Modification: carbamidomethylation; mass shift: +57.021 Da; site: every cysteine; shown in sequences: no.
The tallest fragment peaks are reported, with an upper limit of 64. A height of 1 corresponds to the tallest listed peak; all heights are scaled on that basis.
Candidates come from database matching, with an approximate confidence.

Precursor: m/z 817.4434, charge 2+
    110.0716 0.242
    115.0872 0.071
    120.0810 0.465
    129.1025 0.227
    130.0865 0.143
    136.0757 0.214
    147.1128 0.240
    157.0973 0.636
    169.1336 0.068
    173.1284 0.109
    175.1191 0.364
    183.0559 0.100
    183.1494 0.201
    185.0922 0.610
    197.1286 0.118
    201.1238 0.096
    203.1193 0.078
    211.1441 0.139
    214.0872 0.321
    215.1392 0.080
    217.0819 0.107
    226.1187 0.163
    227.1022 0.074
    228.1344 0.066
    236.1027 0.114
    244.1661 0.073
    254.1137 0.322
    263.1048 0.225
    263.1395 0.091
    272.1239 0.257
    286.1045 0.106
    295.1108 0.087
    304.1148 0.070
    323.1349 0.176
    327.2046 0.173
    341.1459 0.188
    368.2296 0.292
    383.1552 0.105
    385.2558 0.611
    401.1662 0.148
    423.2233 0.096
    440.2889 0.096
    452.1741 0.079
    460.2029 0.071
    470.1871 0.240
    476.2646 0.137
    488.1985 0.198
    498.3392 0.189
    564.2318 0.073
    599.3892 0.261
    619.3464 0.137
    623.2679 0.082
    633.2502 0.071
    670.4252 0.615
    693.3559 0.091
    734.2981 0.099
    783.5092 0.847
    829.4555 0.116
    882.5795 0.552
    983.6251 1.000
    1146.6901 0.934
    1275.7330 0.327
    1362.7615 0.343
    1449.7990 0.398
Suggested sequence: SPSSEYTVLATIPIR (confidence 99%)
Molecular formula: C73H120N18O24
Calculated monoisotopic mass: 1632.8723 Da
Bonds covered: 12 of 14
Measured neutral mass: 1632.872 Da
Termini: one end was not made by the enzyme
Residues whose order the peaks leave open: S1-P2, P13-I14
Interpreted peaks: {"y9": 983.6251, "y10": 1146.6901, "y7": 783.5092, "a2": 157.0973, "y6": 670.4252, "y3": 385.2558, "b2": 185.0922, "y8": 882.5795, "y13": 1449.7990, "y1": 175.1191, "y12": 1362.7615, "y11": 1275.7330, "b3-H2O": 254.1137, "y3-NH3": 368.2296, "y5": 599.3892, "b3": 272.1239, "b5-H2O": 470.1871, "immonium Y": 136.0757, "int IP-CO": 183.1494, "b5": 488.1985, "y4": 498.3392, "b4-H2O": 341.1459, "int PSSE": 401.1662, "int IP": 211.1441, "int TI-H2O": 197.1286, "int TV-CO": 173.1284, "int SE": 217.0819, "int SSE-H2O": 286.1045, "b7-H2O": 734.2981, "int TV": 201.1238, "int TI": 215.1392, "int PSSEY": 564.2318, "b6-H2O": 633.2502, "a5": 460.2029, "int SSE": 304.1148}

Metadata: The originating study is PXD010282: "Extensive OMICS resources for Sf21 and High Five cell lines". Species listed for the study: Spodoptera frugiperda and Trichoplusia ni. Recorded for this sample: strain: Sf21; material: cells; extract: tryptic peptides, high pH reversed-phase prefractionated; method: MaxQuant Andromeda peak list, HCD FTMS. The proteins underwent trypsin digestion. These are deconvoluted peaks, so an ion of higher charge, the precursor included, can appear at its 1+ m/z.